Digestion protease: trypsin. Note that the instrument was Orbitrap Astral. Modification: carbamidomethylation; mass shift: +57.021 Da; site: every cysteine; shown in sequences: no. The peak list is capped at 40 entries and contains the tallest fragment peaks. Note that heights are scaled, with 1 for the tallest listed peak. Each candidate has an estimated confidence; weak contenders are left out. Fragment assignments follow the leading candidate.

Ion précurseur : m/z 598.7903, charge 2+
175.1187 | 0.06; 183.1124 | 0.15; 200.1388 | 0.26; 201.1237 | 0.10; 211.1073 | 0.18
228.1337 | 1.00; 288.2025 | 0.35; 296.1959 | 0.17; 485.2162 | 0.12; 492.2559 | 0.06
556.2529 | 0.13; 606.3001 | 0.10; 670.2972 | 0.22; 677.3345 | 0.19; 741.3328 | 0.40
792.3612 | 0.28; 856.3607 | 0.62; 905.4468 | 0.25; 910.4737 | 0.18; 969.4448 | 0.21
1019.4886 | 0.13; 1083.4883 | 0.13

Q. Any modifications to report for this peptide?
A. Yes, namely oxidation on M8.

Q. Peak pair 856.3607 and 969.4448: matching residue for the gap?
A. With a residue mass of 113.0841, leucine or isoleucine (L/I) matches the gap of 113.0841.

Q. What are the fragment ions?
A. 175.1187 y1; 485.2162 y3; 556.2529 y4; 670.2972 y5; 741.3328 y6; 856.3607 y7; 969.4448 y8; 1083.4883 y9; 228.1337 b2; 492.2559 y4-CH4SO; 606.3001 y5-CH4SO; 677.3345 y6-CH4SO; 792.3612 y7-CH4SO; 905.4468 y8-CH4SO; 1019.4886 y9-CH4SO; 211.1073 b2-NH3; 200.1388 a2

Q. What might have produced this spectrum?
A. INIDANAM[Oxidation]YR
P(correct): 0.99
Other contenders: none close

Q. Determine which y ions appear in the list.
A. y1, y3, y4, y5, y6, y7, y8 and y9.

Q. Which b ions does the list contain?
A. b2.